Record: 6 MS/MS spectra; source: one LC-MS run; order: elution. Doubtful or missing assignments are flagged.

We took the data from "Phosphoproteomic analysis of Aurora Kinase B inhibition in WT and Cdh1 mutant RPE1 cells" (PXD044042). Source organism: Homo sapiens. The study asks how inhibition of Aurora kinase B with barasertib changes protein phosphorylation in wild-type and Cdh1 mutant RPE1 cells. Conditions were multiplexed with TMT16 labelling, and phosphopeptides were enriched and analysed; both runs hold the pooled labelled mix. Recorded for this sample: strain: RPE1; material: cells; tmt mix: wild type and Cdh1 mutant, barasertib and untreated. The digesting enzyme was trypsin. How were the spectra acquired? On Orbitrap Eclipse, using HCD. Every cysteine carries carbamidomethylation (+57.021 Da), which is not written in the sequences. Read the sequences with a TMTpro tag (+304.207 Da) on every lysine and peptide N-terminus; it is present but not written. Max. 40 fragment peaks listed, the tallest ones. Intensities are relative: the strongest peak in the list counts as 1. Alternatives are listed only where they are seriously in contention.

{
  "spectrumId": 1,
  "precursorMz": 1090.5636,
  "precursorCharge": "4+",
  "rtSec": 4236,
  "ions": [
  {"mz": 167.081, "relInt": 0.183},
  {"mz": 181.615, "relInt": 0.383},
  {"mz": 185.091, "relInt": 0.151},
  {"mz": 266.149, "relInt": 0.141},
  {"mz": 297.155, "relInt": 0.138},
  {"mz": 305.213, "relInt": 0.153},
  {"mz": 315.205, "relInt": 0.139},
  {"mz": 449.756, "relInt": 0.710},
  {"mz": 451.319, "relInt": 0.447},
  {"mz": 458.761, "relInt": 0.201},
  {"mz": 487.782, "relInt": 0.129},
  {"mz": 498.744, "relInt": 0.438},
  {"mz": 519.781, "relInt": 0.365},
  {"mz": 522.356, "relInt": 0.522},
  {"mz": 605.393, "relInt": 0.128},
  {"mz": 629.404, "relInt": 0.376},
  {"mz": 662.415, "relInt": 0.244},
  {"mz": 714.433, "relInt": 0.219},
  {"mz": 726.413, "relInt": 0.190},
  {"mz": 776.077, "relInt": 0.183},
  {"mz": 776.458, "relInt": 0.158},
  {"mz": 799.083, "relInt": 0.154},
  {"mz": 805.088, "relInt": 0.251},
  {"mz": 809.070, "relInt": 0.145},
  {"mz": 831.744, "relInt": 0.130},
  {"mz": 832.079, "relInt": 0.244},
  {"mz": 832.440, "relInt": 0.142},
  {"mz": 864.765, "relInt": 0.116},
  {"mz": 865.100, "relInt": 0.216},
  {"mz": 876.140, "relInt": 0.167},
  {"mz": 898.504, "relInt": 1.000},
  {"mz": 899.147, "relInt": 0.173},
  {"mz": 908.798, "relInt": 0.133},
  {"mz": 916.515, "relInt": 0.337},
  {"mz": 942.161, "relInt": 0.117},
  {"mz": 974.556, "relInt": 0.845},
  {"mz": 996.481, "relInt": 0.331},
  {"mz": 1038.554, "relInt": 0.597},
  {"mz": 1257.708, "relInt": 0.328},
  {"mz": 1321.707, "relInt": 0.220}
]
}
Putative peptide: RVS(ph)GPDPKPGSNCSPAQSVLSEVPSVPTNGM(ox)AK
Assignment confidence: 90%
Formula: C164[13C]21H308N45[15N]6O62PS2; Monoisotopic mass: 4358.2222 Da; Species: Homo sapiens
Annotated peaks:
167.081  internal-SP-H2O
185.091  internal-SP
297.155  internal-PAQ
305.213  intact tag
315.205  b(3)-H3PO4(2+)
449.756  b(6)-H3PO4(2+)
451.319  y(1)
487.782  y(7)-CH4SO(2+)
498.744  b(6)(2+)
519.781  y(7)(2+)
522.356  y(2)
605.393  y(3)-CH4SO
629.404  b(3)-H3PO4
662.415  y(4)-CH4SO
714.433  b(8)-H3PO4(2+)
726.413  y(4)
776.458  y(5)-CH4SO
898.504  b(6)-H3PO4
974.556  y(7)-CH4SO
996.481  b(6)
1038.554  y(7)
1257.708  y(10)-CH4SO
1321.707  y(10)

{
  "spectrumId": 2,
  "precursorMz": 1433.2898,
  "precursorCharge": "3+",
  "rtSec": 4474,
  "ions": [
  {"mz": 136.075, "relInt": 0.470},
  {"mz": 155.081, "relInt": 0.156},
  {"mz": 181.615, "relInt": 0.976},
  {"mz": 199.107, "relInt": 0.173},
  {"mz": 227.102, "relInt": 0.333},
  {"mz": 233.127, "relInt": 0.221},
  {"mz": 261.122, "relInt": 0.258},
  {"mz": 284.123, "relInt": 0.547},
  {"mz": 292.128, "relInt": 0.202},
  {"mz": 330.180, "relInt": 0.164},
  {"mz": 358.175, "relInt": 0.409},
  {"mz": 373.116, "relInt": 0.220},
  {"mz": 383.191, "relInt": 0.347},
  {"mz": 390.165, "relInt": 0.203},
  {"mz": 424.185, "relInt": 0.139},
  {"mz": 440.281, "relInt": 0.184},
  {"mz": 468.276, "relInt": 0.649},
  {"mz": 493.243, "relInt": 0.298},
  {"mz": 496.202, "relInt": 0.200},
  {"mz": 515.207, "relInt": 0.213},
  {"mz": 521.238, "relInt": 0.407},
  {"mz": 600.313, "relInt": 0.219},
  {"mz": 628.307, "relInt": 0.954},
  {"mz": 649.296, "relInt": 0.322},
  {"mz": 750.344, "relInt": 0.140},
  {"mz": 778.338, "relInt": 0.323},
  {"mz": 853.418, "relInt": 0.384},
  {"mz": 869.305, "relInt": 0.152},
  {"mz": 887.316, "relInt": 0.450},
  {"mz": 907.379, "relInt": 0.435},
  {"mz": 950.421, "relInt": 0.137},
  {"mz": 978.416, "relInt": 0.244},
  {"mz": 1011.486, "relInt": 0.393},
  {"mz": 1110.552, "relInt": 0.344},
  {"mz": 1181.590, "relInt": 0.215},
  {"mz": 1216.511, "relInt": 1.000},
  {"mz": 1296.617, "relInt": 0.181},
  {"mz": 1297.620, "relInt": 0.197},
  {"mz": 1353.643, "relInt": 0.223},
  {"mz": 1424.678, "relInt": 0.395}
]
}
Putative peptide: YCPQGTVADGAPSGTGDCPDPGEVPEYPPYYQEEAGY
Assignment confidence: 90%
Formula: C182[13C]7H266N42[15N]2O67S2; Monoisotopic mass: 4296.8377 Da; Species: Homo sapiens
Annotated peaks:
136.075  imm. Y
155.081  internal-PG
199.107  internal-PE-CO
227.102  internal-PE
233.127  internal-YP-CO
261.122  internal-YP
284.123  internal-PGE
292.128  y(3)-H2O
358.175  internal-YPP
373.116  internal-DCP
383.191  internal-PGEV
390.165  internal-PEY
424.185  internal-PYY
440.281  a(1)
468.276  b(1)
496.202  internal-PDPGE
515.207  internal-PSGTGD
521.238  internal-YPPY
600.313  a(2)
628.307  b(2)
649.296  internal-PPYYQ
778.338  internal-PPYYQE
853.418  b(4)
1011.486  b(6)
1110.552  b(7)
1181.590  b(8)
1216.511  y(10)
1296.617  b(9)
1297.620  b(9) M+1
1353.643  b(10)
1424.678  b(11)

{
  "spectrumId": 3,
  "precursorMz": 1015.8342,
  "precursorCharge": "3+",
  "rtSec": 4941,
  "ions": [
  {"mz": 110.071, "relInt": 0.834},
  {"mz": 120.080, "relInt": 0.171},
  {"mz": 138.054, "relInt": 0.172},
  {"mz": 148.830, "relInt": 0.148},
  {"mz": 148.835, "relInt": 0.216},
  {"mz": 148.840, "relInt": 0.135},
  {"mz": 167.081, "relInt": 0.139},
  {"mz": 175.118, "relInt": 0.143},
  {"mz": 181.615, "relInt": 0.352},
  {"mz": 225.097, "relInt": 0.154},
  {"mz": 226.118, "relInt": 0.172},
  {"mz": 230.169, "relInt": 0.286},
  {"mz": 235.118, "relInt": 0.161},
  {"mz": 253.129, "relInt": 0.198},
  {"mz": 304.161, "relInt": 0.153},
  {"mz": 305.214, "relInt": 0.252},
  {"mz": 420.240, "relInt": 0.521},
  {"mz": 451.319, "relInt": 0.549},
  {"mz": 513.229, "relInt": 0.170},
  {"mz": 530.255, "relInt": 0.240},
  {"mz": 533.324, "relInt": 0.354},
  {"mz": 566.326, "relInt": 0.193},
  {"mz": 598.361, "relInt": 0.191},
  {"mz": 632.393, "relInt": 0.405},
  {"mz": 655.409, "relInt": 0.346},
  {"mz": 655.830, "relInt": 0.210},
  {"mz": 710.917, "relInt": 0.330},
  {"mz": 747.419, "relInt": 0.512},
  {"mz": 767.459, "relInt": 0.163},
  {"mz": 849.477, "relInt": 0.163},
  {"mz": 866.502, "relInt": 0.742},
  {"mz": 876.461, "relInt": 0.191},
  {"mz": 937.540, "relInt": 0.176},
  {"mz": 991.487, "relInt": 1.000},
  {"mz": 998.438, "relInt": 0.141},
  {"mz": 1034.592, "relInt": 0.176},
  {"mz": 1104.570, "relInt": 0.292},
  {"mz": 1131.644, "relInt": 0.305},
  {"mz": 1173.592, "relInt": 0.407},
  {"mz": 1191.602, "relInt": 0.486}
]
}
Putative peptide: DLVDEDLSHFQSGS(ph)PPAPNGFK
Assignment confidence: 70%
Next best: DLVDEDLSHFQS(ph)GSPPAPNGFK (20%); DLVDEDLS(ph)HFQSGSPPAPNGFK (5%)
These differ only in where the modification sits.
Species: Homo sapiens
Annotated peaks (first sequence):
110.071  imm. H
120.080  imm. F
225.097  internal-SH
305.214  intact tag
420.240  b(1)
451.319  y(1)
533.324  b(2)
566.326  y(8)(2+)
632.393  b(3)
655.409  y(3)
655.830  b(9)-H2O(2+)
747.419  b(4)
849.477  y(5)-NH3
866.502  y(5)
876.461  b(5)
937.540  y(6)
991.487  b(6)
1034.592  y(7)
1104.570  b(7)
1131.644  y(8)
1173.592  b(8)-H2O
1191.602  b(8)

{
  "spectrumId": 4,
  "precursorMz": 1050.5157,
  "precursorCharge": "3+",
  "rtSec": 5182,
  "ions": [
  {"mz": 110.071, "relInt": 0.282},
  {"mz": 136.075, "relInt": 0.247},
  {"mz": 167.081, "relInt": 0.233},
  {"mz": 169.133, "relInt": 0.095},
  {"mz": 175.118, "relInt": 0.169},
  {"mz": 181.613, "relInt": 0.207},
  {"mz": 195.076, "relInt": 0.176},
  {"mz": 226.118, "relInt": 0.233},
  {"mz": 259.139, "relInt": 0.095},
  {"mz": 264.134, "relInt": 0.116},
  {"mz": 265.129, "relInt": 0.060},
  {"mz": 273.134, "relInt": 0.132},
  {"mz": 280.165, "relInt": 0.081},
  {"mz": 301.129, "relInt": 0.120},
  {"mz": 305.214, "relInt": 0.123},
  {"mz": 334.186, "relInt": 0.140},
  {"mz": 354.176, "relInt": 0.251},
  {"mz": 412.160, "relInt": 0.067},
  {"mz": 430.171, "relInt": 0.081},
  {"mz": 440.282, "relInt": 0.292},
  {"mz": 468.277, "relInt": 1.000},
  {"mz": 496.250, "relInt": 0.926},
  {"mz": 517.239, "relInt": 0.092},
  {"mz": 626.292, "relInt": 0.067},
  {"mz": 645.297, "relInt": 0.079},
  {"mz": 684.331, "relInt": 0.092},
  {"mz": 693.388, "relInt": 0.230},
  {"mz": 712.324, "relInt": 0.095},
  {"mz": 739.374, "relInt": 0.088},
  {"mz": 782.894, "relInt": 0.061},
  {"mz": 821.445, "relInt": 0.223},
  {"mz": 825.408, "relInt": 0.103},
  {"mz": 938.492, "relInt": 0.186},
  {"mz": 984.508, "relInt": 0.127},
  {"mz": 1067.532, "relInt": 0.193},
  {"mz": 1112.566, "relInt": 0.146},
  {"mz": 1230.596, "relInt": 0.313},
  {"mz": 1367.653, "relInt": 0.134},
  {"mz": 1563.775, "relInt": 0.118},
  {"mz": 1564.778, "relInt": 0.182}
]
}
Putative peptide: YPQQYQPS(ph)PLPVHYELLTDGYTR
Assignment confidence: 99%
Formula: C136[13C]7H211N32[15N]2O44P; Monoisotopic mass: 3148.5232 Da; Species: Homo sapiens
Annotated peaks:
110.071  imm. H
136.075  imm. Y
175.118  y(1)
226.118  internal-PQ
259.139  y(2)-NH3
273.134  internal-HY-CO
301.129  internal-HY
305.214  intact tag
334.186  internal-PVH
354.176  internal-PQQ
412.160  internal-HYE-H2O
430.171  internal-HYE
440.282  a(1)
468.277  b(1)
496.250  y(4)
517.239  internal-PQQY
626.292  internal-PVHYE
645.297  internal-PQQYQ
684.331  y(11)(2+)
693.388  b(3)
712.324  y(6)
739.374  internal-PVHYEL
821.445  b(4)
825.408  y(7)
938.492  y(8)
984.508  b(5)
1067.532  y(9)
1112.566  b(6)
1230.596  y(10)
1367.653  y(11)
1563.775  y(13)
1564.778  y(13) M+1

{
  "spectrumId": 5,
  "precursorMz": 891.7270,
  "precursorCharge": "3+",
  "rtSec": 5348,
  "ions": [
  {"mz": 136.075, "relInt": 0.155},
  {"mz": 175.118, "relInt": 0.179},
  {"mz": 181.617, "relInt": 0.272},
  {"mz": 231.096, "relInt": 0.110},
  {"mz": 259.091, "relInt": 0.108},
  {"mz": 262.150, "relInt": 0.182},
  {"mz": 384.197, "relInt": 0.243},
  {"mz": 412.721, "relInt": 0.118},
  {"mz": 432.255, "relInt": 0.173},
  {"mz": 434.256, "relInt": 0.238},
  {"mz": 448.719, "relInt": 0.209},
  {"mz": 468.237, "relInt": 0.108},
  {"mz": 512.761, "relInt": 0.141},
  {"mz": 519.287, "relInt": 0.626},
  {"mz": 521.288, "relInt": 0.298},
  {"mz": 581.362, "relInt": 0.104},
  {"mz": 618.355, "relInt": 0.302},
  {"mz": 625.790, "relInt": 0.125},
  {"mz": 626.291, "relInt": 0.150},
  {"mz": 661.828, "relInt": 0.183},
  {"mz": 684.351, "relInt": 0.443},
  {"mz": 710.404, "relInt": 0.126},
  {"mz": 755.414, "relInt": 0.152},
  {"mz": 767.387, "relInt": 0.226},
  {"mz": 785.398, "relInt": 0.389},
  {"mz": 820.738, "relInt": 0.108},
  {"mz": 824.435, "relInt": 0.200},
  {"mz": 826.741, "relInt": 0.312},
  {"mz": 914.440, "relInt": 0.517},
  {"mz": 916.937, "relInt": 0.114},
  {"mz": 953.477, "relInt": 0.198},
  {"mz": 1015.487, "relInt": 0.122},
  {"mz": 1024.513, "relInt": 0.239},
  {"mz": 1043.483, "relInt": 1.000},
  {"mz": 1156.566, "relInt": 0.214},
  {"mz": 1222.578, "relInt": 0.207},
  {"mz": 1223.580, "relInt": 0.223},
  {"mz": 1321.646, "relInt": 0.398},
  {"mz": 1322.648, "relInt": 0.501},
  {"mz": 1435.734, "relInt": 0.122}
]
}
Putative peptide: ESYTEEIVS(ph)EAES(ph)HVSGISR
Assignment confidence: 99%
Formula: C100[13C]7H172N26[15N]2O47P2; Monoisotopic mass: 2672.1580 Da; Species: Homo sapiens
Annotated peaks:
136.075  imm. Y
175.118  y(1)
231.096  internal-TE
259.091  internal-EE
262.150  y(2)
412.721  y(8)-H3PO4(2+)
432.255  y(4)
434.256  b(1)
512.761  y(10)-H3PO4(2+)
519.287  y(5)
521.288  b(2)
618.355  y(6)
684.351  b(3)
755.414  y(7)
767.387  b(4)-H2O
785.398  b(4)
824.435  y(8)-H3PO4
914.440  b(5)
953.477  y(9)-H3PO4
1015.487  a(6)
1024.513  y(10)-H3PO4
1043.483  b(6)
1156.566  b(7)

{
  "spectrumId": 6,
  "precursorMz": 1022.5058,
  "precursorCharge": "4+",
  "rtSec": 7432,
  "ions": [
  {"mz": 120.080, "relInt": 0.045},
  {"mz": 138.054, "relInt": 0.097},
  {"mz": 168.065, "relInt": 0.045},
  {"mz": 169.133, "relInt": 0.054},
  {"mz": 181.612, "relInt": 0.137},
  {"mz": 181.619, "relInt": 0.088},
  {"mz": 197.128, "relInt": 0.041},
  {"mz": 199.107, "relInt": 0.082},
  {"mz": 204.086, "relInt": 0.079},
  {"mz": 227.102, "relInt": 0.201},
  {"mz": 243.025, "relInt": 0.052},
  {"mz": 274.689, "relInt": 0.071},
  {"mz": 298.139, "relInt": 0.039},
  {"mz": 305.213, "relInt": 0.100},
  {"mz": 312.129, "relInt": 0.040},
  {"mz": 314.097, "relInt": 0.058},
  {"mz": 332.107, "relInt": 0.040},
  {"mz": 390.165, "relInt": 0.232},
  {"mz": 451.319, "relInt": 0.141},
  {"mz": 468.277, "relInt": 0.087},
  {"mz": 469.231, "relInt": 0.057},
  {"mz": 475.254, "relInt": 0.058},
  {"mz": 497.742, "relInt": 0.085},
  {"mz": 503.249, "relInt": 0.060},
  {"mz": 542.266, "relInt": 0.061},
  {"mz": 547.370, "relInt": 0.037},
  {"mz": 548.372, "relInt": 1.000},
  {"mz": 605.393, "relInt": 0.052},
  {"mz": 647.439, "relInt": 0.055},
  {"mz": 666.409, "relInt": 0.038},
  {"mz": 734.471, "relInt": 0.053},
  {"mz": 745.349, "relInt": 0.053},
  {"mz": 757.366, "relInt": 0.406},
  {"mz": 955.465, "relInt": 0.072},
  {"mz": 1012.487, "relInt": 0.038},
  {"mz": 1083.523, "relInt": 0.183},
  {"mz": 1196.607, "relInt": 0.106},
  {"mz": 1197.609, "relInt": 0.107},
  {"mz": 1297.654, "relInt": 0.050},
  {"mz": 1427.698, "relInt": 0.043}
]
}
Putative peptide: YSSDPTGALTEDSIDDTFLPVPEY(ph)INQSVPK
Assignment confidence: 35%
Next best: YSSDPTGALTEDS(ph)IDDTFLPVPEYINQSVPK (35%); YSSDPTGALTEDSIDDT(ph)FLPVPEYINQSVPK (15%)
These differ only in where the modification sits.
Species: Homo sapiens
Annotated peaks (first sequence):
120.080  imm. F
169.133  internal-PV-CO
197.128  internal-PV
199.107  internal-PT
227.102  internal-PE
274.689  y(2)(2+)
305.213  intact tag
314.097  internal-EDS-H2O
332.107  internal-EDS
451.319  y(1)
468.277  b(1)
548.372  y(2)
647.439  y(3)
734.471  y(4)
757.366  b(4)
955.465  b(6)
1012.487  b(7)
1083.523  b(8)
1196.607  b(9)
1197.609  b(9) M+1
1297.654  b(10)